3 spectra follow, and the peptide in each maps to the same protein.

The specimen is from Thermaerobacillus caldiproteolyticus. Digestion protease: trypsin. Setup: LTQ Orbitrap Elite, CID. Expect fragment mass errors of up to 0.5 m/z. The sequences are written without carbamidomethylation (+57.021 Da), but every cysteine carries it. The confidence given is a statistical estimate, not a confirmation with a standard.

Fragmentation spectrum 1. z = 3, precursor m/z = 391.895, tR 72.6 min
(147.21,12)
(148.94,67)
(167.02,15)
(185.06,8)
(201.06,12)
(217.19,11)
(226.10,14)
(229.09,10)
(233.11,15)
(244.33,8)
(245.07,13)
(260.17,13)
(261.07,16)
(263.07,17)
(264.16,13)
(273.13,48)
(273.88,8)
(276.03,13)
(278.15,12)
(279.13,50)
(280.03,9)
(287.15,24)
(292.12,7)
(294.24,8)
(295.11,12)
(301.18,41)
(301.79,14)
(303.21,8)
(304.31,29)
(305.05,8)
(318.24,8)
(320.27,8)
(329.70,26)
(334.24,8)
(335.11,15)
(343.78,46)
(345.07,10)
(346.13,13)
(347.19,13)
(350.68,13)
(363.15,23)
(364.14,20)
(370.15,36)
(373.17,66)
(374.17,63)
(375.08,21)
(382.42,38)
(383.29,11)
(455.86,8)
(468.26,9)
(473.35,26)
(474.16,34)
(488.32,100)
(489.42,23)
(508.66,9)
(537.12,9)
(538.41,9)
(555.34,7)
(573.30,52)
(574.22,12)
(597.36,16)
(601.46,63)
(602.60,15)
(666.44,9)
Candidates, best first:
#1 SKEEVLDILK (99%)
Marked peaks: y1 147.21; y2 260.17; y3 373.17; y4 488.32; y5 601.46; y5^2 301.18; y6^2 350.68; b3 345.07; b4 474.16; b5 573.30; b5^2 287.15; b6^2 343.78; y5-H2O^2 292.12; b5-H2O 555.34; y4 iso1 489.42; b5 iso1 574.22; y5 iso1 602.60

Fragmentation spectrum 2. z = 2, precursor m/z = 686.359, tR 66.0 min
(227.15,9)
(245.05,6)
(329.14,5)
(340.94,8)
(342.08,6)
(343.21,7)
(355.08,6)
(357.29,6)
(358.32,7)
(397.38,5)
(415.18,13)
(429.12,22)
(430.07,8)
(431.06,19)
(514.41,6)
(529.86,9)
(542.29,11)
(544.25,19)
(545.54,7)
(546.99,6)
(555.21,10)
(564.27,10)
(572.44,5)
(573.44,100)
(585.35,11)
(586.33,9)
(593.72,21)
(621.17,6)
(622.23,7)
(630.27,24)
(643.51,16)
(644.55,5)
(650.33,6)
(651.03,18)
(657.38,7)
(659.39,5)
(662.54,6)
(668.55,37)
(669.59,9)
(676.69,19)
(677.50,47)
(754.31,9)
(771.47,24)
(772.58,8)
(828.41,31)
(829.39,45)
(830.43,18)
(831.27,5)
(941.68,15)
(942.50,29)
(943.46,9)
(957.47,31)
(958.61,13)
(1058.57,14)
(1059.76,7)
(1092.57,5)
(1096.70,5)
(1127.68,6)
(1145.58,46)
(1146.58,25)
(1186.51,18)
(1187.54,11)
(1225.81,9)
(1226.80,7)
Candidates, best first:
#1 ILSTWQVEMHK (99%)
Marked peaks: y4 544.25; y6 771.47; y7 957.47; y8 1058.57; y8^2 529.86; y9 1145.58; y9^2 573.44; y10^2 630.27; b2 227.15; b7 828.41; y6-NH3 754.31; y9-H2O 1127.68; y9-H2O^2 564.27; y3 or b4 415.18; precursor-H2O^2 677.50; y6 iso1 772.58; y7 iso1 958.61; y8 iso1 1059.76; y9 iso1 1146.58

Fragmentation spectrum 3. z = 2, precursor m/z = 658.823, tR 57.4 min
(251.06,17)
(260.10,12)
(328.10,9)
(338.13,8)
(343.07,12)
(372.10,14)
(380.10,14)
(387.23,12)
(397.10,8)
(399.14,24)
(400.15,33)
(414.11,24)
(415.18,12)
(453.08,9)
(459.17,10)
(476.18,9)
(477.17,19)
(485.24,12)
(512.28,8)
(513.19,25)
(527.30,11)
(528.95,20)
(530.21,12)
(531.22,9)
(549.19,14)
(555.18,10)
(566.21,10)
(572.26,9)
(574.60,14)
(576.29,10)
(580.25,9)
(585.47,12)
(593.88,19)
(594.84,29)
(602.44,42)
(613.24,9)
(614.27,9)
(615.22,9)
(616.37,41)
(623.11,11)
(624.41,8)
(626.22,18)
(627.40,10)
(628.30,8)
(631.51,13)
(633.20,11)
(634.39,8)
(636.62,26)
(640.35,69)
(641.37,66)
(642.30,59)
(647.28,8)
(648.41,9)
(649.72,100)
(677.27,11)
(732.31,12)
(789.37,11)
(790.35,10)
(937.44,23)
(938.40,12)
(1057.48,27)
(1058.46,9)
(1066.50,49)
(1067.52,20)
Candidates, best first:
#1 IHEFLQEMNR (99%)
Marked peaks: y4 549.19; y5 677.27; y6 790.35; y7 937.44; y8 1066.50; y9^2 602.44; b2 251.06; b3 380.10; b4 527.30; b5 640.35; precursor-H2O^2 649.72; y7 iso1 938.40; y8 iso1 1067.52

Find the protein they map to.
Alpha,alpha-phosphotrehalase (HNR31_002610, A0A7W0C0L9).

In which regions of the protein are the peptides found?
IHEFLQEMNR (234-243), ILSTWQVEMHK (308-318), SKEEVLDILK (403-412).

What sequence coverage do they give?
31/563 residues (6%).